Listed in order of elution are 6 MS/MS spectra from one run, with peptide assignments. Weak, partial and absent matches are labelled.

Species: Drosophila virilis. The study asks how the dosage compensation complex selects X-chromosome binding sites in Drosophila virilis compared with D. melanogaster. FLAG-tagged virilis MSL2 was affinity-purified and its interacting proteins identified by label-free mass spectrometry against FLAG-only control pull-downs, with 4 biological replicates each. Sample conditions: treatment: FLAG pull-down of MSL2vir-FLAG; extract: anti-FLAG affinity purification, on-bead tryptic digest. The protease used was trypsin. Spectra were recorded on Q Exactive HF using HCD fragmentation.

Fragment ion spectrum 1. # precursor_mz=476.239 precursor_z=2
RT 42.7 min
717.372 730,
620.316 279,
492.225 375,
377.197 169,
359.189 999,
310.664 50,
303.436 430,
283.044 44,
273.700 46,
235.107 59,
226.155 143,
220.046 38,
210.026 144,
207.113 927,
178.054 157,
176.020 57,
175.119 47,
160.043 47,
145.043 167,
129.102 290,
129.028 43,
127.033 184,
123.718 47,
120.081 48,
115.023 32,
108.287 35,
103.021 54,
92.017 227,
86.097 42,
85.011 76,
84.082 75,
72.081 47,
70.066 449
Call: SFPKDMAR (0.99)
Monoisotopic mass: 950.4644 Da | Protein match: 40S ribosomal protein S26 (Dvir\GJ19840, B4LTB2) | Organism: Drosophila virilis | Measured neutral mass: 950.463 Da
Fragment annotation: {"imm(P)": 70.066, "imm(K-NH3)": 84.082, "imm(F)": 120.081, "y1+": 175.119, "a2+": 207.113, "int(PK)": 226.155, "b2+": 235.107, "y5++": 310.664, "y6++": 359.189, "y3+": 377.197, "y4+": 492.225, "y5+": 620.316, "y6+": 717.372}

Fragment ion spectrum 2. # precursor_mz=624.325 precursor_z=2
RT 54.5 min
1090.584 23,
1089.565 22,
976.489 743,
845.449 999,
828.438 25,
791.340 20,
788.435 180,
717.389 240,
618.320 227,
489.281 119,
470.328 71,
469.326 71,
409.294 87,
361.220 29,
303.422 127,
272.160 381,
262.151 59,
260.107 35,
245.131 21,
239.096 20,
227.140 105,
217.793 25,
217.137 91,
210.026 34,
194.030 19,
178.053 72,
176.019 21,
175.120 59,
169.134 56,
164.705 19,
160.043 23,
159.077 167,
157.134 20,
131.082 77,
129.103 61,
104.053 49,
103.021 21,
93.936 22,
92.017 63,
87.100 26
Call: SAIMGAVEQVSR (0.99)
Monoisotopic mass: 1246.6340 Da | Protein match: Guanylate kinase-associated protein mars (Dvir\GJ19758, B4MCM0) | Organism: Drosophila virilis | Measured neutral mass: 1246.635 Da
Fragment annotation: {"imm(M)": 104.053, "a2+": 131.082, "b2+": 159.077, "y1+": 175.120, "int(IM-CO)": 217.137, "int(IM)": 245.131, "int(MGA)": 260.107, "y2+": 262.151, "b3+": 272.160, "y3+": 361.220, "y4+": 489.281, "y5+": 618.320, "y6+": 717.389, "y7+": 788.435, "y8+": 845.449, "y9+": 976.489, "y10+": 1089.565}

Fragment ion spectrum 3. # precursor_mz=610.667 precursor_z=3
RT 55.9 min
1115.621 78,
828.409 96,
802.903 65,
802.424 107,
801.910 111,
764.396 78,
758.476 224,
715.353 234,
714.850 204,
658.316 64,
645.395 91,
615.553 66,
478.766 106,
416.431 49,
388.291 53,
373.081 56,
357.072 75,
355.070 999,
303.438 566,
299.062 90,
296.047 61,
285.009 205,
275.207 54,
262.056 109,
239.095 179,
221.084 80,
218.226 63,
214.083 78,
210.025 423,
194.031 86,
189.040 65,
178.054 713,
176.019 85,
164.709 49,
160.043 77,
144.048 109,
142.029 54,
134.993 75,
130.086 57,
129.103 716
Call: VKTGEEADELLEQIKK (0.90)
Monoisotopic mass: 1828.9782 Da | Protein match: RanBD1 domain-containing protein (Dvir\GJ22132, B4LJM3) | Organism: Drosophila virilis | Measured neutral mass: 1828.979 Da
Fragment annotation: {"y1-H2O+": 129.103, "y1-NH3+": 130.086, "y2+": 275.207, "y3+": 388.291, "y5+": 645.395, "b7+": 715.353, "y6+": 758.476, "y14++": 801.910, "y9+": 1115.621}

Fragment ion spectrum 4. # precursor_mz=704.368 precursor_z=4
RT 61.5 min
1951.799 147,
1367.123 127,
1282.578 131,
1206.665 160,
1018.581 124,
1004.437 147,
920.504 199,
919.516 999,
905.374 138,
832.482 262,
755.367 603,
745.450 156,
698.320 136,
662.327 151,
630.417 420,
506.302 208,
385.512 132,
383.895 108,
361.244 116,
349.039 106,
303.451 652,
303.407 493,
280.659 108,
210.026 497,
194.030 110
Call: KYTLPKDYDGNDVVSTVSSDGVLTLK (0.90)
Monoisotopic mass: 2813.4335 Da | Protein match: SHSP domain-containing protein (Dvir\GJ13835, B4LGS9) | Organism: Drosophila virilis | Measured neutral mass: 2813.443 Da
Fragment annotation: {"y3+": 361.244, "b4+": 506.302, "y6+": 630.417, "y7+": 745.450, "b13++": 755.367, "y8+": 832.482, "y9+": 919.516, "y10+": 1018.581, "y12+": 1206.665}

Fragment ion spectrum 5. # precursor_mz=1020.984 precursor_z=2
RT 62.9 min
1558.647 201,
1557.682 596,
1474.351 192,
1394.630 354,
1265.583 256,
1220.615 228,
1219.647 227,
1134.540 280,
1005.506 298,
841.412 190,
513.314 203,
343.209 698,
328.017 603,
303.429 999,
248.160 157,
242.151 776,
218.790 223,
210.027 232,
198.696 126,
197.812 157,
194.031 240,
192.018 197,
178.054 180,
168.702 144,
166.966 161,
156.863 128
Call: LQLEYEMEYEAEAVPAR (0.99)
Monoisotopic mass: 2039.9510 Da | Protein match: Protein MAK16 homolog (Dvir\GJ15389, B4MD95) | Organism: Drosophila virilis | Measured neutral mass: 2039.953 Da
Fragment annotation: {"b2+": 242.151, "y3+": 343.209, "y5+": 513.314, "y9+": 1005.506, "y10+": 1134.540, "y11+": 1265.583, "y12+": 1394.630, "y13+": 1557.682}

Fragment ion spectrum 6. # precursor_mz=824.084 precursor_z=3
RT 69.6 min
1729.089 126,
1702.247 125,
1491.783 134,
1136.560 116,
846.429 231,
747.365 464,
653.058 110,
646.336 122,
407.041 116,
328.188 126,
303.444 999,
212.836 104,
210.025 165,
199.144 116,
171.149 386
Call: VVELFDEFPKC(+57.02)FIVGADNVGSK (0.60)
Measured neutral mass: 2469.230 Da
Fragment annotation: {"a2+": 171.149, "b2+": 199.144, "b3+": 328.188, "int(PKC(+57.02)FI)": 646.336, "y8+": 747.365, "y9+": 846.429, "y20++": 1136.560, "y14+": 1491.783}